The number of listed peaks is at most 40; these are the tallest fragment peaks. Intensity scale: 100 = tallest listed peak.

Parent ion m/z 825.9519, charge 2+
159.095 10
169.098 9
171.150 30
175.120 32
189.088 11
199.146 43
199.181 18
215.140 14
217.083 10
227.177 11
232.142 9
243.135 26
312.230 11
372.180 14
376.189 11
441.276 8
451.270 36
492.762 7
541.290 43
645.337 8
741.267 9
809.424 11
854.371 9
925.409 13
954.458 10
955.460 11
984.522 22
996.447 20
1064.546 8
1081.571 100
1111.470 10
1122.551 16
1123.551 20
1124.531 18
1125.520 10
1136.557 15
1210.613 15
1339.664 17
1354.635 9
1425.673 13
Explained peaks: y1 at 175.12, y5 at 645.34, y8 at 984.52, y8 2+ at 492.76, y9 at 1081.57, y9 2+ at 541.29, y10 at 1210.61, y11 at 1339.66, b2 at 199.15, b3 at 312.23, b4 at 441.28, y9-NH3 at 1064.55, a2 at 171.15, int IE-CO at 215.14, int IE at 243.14, int IEE at 372.18
Plausible peptides:
- VVIEEPPLEENLNR (confidence 90%)
PTMs: none
Chemical formula: C72H119N19O25
Theoretical neutral mass: 1649.8625 Da
Share of listed intensity explained: 55%
Cleavages seen: 7 of 13
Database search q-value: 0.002
Order not shown by the fragments: P7-E9, E10-N13

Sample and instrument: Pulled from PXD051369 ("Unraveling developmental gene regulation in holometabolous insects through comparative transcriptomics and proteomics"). The sample under study is from Bombyx mori. Experimental condition: material: whole animal; time: egg, freshly laid (white); stage: egg. Proteins were cut into peptides with trypsin. How were the spectra acquired? On Orbitrap Exploris 480, using HCD.